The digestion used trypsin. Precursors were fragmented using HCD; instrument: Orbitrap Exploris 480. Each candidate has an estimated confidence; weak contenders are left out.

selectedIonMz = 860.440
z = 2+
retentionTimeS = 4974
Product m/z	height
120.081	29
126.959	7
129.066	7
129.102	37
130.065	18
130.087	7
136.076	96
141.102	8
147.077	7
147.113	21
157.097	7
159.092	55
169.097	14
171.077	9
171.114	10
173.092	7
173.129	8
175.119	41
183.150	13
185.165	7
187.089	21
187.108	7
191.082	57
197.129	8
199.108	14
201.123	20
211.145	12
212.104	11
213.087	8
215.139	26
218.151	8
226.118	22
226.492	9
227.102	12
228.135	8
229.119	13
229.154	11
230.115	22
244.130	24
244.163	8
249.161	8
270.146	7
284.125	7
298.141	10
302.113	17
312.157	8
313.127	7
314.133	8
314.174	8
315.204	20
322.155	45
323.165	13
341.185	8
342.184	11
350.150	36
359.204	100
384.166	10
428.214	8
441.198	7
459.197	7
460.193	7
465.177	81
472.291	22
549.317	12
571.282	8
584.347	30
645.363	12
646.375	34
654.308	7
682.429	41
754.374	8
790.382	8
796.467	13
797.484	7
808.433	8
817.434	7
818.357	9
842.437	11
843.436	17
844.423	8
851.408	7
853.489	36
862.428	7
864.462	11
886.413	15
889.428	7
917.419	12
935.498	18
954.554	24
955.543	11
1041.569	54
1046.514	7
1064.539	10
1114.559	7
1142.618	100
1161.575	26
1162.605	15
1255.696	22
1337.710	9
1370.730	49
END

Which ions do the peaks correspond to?
136.076 immonium Y
159.092 immonium W
175.119 y1
183.150 internal PI-28
197.129 internal IT-18
201.123 internal DI-28
211.145 internal PI
212.104 internal NP
215.139 internal IT
229.119 internal DI
302.113 internal WD
322.155 a2
350.150 b2
359.204 y3
465.177 b3
472.291 y4
682.429 y6
796.467 y7
853.489 y8
1041.569 y10
1142.618 y11
1255.696 y12
1370.730 y13

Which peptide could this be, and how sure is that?
YWDITSTGNPILPSR
Match confidence: 99%
Other possibilities: nothing close